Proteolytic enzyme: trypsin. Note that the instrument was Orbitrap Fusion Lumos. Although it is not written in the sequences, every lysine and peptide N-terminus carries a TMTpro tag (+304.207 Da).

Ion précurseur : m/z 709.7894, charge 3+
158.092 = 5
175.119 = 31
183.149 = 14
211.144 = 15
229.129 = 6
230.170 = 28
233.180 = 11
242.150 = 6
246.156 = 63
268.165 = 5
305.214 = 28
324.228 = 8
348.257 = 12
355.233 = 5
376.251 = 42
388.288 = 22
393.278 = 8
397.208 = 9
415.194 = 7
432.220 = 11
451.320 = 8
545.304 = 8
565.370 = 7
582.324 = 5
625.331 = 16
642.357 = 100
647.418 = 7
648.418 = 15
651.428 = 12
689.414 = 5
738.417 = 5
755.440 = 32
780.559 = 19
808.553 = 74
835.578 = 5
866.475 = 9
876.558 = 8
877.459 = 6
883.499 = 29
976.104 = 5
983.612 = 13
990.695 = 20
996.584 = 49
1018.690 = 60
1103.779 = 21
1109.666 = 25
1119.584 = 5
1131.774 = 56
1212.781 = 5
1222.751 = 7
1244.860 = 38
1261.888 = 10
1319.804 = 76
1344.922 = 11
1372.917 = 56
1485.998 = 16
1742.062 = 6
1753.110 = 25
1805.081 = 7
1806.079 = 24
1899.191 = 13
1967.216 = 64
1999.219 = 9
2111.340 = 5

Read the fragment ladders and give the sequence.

The precursor m/z of 709.7894 at charge 3+ translates to a neutral mass of 2126.346 Da.

Reading the y ions from the C-terminus, with water plus a proton (19.018) as the start:
y1 175.119: +156.101 = R
y2 246.156: +71.037 = A
y 432.220: +186.064 = a gap (could be W, or A + D, or E + G, in either order)
y 545.304: +113.084 = L/I
y 642.357: +97.053 = P
y 755.440: +113.083 = L/I
y 883.499: +128.059 = Q
y 996.584: +113.085 = L/I
y 1109.666: +113.082 = L/I
y 1222.751: +113.085 = L/I
y 1319.804: +97.053 = P
Gap between the last y ion and the whole peptide (MH+): 807.55 = a gap (could be A + K(+304.21), after taking off the terminal +304.21, in either order)

The b-ion series, read from the N-terminus, with a start of 1.007 (one proton):
b1 376.251: +375.244 = A with the terminal +304.21
b2 808.553: +432.302 = K(+304.21)
b4 1018.690: +210.137 = a gap (could be L/I + P, in either order)
b5 1131.774: +113.084 = L/I
b6 1244.860: +113.086 = L/I
b7 1372.917: +128.057 = Q
b8 1485.998: +113.081 = L/I

That gives AKPLLLQLPL[186.064 Da]AR; these steps do not settle the rest. I and L are not distinguished.

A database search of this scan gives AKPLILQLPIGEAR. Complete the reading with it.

The gap of 186.064 is GE, calculated 186.064.
Total: 2126.344 Da calculated, 2126.346 Da from the precursor.

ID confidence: firm
Peak assignments: 175.119 [y1 +R] | 246.156 [y2 +A] | 432.220 [y4 +GE] | 545.304 [y5 +I] | 642.357 [y6 +P] | 755.440 [y7 +L] | 883.499 [y8 +Q] | 996.584 [y9 +L] | 1109.666 [y10 +I] | 1222.751 [y11 +L] | 1319.804 [y12 +P] | 876.558 [y13^2 +K] | 376.251 [b1 +A] | 808.553 [b2 +K] | 1018.690 [b4 +PL] | 1131.774 [b5 +I] | 1244.860 [b6 +L] | 1372.917 [b7 +Q] | 1485.998 [b8 +L] | 158.092 [y1-NH3] | 229.129 [y2-NH3] | 415.194 [y4-NH3] | 625.331 [y6-NH3] | 738.417 [y7-NH3] | 866.475 [y8-NH3] | 348.257 [a1] | 780.559 [a2] | 990.695 [a4] | 1103.779 [a5] | 1344.922 [a7] | 183.149 [int(PL-CO)] | 211.144 [int(PL)] | 242.150 [int(LQ)] | 268.165 [int(PIG)] | 324.228 [int(PLI)] | 355.233 [int(ILQ)] | 397.208 [int(PIGE)] | 565.370 [int(PLILQ)] | 305.214 [whole tag]